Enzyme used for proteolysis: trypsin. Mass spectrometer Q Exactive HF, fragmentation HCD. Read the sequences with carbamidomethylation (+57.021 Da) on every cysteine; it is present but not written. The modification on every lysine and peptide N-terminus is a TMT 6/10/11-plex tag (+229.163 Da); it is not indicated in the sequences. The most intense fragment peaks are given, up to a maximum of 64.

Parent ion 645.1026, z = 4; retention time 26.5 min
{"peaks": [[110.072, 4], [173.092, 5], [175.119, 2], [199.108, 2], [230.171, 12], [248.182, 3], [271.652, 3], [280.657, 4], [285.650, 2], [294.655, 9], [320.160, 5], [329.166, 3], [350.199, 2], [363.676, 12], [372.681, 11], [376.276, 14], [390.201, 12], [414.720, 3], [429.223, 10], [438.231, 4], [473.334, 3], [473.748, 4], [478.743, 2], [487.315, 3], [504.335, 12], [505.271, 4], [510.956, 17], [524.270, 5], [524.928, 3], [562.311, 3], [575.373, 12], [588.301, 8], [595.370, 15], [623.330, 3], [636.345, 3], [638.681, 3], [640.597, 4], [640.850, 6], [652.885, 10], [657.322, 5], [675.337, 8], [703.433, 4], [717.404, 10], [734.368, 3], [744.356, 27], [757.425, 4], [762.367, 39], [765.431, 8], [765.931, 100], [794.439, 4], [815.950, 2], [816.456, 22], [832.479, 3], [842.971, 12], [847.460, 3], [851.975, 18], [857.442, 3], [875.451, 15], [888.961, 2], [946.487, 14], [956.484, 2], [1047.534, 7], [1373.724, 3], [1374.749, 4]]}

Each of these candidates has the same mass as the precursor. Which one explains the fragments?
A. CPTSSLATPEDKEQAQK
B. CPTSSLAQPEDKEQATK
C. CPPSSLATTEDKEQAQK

A

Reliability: secure
What each peak is: 376.276 (y1), 504.335 (y2), 575.373 (y3), 703.433 (y4), 832.479 (y5), 595.370 (y6(2+)), 652.885 (y7(2+)), 717.404 (y8(2+)), 765.931 (y9(2+)), 510.956 (y9(3+)), 816.456 (y10(2+)), 851.975 (y11(2+)), 390.201 (b1), 588.301 (b3), 675.337 (b4), 762.367 (b5), 875.451 (b6), 946.487 (b7), 1047.534 (b8), 757.425 (y9-NH3(2+)), 842.971 (y11-H2O(2+)), 657.322 (b4-H2O), 744.356 (b5-H2O), 857.442 (b6-H2O), 734.368 (a5), 847.460 (a6), 640.597 (parent-H2O(4+)), 640.850 (parent-NH3(4+)), 173.092 (internal-AT), 199.108 (internal-PT), 956.484 (internal-PEDKEQ), 230.171 (tag ion)